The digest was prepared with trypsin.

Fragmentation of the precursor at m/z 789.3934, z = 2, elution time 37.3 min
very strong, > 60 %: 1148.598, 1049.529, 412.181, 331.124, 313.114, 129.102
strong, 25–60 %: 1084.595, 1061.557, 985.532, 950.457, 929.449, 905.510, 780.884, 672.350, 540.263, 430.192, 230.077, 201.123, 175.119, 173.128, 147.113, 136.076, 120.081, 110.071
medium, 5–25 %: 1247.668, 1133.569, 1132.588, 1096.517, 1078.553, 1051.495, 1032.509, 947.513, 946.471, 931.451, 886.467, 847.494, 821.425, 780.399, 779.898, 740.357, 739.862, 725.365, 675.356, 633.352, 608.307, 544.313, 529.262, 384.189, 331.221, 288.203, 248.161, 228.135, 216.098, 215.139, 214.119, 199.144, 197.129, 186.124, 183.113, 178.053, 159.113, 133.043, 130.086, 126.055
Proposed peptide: DNTVVVENVNM[Oxidation]VTK [99%]
Modifications: oxidation on M11
Theoretical neutral mass: 1576.7767 Da
Error: -2.8 ppm
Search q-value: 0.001
Order taken from the database: D1-N2, N8-V9, N10-V12
Annotated peaks:
147.113  y1
248.161  y2
608.307  y5
821.425  y7
950.457  y8
1049.529  y9
1148.598  y10
1247.668  y11
230.077  b2
331.124  b3
430.192  b4
529.262  b5
129.102  y1-H2O
130.086  y1-NH3
886.467  y8-CH4SO
985.532  y9-CH4SO
1032.509  y9-NH3
1084.595  y10-CH4SO
313.114  b3-H2O
412.181  b4-H2O
780.884  precursor-NH3²⁺
173.128  internal TV-CO
183.113  internal TV-H2O
186.124  internal NV-CO
199.144  internal VV
201.123  internal TV
214.119  internal NV
216.098  internal NT